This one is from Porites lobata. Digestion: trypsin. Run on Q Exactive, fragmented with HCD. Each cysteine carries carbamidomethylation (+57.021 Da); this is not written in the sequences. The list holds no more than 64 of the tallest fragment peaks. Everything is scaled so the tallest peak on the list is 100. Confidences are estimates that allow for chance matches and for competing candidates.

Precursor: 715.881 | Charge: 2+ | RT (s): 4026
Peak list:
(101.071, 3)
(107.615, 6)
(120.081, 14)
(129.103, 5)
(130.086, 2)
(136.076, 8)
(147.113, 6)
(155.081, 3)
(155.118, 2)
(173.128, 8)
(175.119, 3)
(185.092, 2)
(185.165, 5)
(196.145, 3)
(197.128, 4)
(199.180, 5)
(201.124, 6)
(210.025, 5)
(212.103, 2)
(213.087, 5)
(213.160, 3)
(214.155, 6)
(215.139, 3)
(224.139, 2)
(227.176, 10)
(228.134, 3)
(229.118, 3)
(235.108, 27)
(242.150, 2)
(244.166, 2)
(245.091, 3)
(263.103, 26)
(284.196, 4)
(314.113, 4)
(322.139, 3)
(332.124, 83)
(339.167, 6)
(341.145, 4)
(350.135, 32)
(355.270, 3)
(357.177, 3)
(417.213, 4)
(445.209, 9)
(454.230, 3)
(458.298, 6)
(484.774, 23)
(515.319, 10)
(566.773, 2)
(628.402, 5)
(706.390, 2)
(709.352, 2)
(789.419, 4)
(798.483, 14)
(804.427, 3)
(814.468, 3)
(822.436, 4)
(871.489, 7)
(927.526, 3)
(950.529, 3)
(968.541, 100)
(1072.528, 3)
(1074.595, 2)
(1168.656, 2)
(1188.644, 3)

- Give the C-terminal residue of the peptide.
  Lysine, i.e. K.

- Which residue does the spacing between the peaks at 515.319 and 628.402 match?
  The interval measures 113.083 and matches leucine or isoleucine (L/I), residue mass 113.084.

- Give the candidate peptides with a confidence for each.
  DFSIPGGELGPTLK
Match confidence: secure

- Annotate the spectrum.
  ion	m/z
Imm-F	120.081
y1-H2O	129.103
y1-NH3	130.086
y1	147.113
internal PG	155.081
internal SI-CO	173.128
internal TL-H2O	197.128
internal SI	201.124
internal PGG	212.103
internal TL	215.139
a2	235.108
b2-H2O	245.091
b2	263.103
a3	322.139
b3-H2O	332.124
internal PGGE	341.145
b3	350.135
internal GGEL	357.177
b4-H2O	445.209
internal PGGEL	454.230
y4	458.298
y10(2+)	484.774
y5	515.319
y6	628.402
y8	814.468
y9	871.489
y10-H2O	950.529
y10	968.541
y12	1168.656

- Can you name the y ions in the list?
  y1, y4, y5, y6, y8, y9, y10 and y12.